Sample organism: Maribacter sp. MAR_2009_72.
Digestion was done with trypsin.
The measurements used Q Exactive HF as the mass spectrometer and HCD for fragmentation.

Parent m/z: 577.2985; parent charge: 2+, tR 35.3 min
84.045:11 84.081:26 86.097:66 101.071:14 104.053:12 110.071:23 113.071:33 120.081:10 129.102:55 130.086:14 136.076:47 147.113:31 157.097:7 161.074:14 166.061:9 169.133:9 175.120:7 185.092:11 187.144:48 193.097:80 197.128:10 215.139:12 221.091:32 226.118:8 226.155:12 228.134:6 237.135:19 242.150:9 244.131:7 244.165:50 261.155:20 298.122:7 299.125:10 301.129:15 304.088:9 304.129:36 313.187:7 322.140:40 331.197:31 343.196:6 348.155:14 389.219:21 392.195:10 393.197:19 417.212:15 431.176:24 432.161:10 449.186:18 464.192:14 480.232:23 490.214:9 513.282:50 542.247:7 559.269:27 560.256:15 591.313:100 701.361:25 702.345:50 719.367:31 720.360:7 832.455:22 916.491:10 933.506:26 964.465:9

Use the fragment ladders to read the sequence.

Neutral precursor mass: 1152.582 Da, from m/z 577.2985 at charge 2+.

Series: y; read from: C-terminus; start: water plus a proton (19.018):
y1 147.113: +128.095 = K
y2 244.165: +97.052 = P
y3 331.197: +87.032 = S
y5 591.313: +260.116 = perhaps L/I + M(+15.99), or P + Y (order unknown)
y6 719.367: +128.054 = Q
y7 832.455: +113.088 = L/I
y8 933.506: +101.051 = T
From the final y ion to the whole peptide (MH+): 220.08 = perhaps G + Y (order unknown)

b series, read from the N-terminus, beginning at a proton (1.007):
b2 221.091: +220.084 = perhaps G + Y (order unknown)
b3 322.140: +101.049 = T

Reading, N- to C-terminus: [gap 220.084]TLQ[gap 260.116]SPK (unresolved stretches are given as masses). Leu and Ile weigh the same, so both are written L.

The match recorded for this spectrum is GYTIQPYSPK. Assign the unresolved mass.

- GY: calculated 220.085, observed 220.084
- PY: calculated 260.116, observed 260.116
The whole peptide comes to 1152.582 Da, against 1152.582 measured.

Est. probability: 99%
Ion assignments: 84.05 = imm Q-NH3, 84.08 = imm K-NH3, 86.10 = imm L/I, 101.07 = imm Q, 129.10 = y1-H2O, 130.09 = y1-NH3, 136.08 = imm Y, 147.11 = y1, 157.10 = int(SP-CO), 185.09 = int(SP), 187.14 = int(TI-CO), 193.10 = a2, 197.13 = int(TI-H2O), 215.14 = int(TI), 221.09 = b2, 226.12 = int(QP), 226.16 = y2-H2O, 242.15 = int(IQ), 244.17 = y2, 304.13 = b3-H2O, 313.19 = y3-H2O, 322.14 = b3, 331.20 = y3, 343.20 = int(TIQ), 348.16 = int(PYS), 417.21 = b4-H2O, 591.31 = y5, 701.36 = y6-H2O, 702.35 = y6-NH3, 719.37 = y6, 832.46 = y7, 933.51 = y8